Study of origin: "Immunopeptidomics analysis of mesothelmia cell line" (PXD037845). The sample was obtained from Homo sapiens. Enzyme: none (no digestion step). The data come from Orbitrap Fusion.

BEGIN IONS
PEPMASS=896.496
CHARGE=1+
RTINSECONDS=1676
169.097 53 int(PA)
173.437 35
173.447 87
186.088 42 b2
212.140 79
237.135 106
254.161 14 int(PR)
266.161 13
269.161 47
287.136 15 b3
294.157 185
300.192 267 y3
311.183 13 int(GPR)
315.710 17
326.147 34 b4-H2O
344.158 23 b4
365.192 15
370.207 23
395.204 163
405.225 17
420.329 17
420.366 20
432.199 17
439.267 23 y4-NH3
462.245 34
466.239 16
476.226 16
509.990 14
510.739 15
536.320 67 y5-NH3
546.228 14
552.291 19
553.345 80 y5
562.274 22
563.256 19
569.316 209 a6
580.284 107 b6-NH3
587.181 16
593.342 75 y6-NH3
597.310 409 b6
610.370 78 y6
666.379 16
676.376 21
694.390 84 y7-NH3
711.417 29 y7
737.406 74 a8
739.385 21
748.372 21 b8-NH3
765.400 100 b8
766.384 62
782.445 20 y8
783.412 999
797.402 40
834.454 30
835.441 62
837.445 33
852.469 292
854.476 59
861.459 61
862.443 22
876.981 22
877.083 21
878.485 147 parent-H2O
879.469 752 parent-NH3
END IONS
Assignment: NATGPRPAL
Assignment confidence: 99%
PTMs: none
Formula: C38H65N13O12
Backbone bonds with an ion: 6 of 8
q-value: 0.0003
Precursor neutral mass: 895.489 Da
Residues whose order the peaks leave open: P5-R6, P7-A8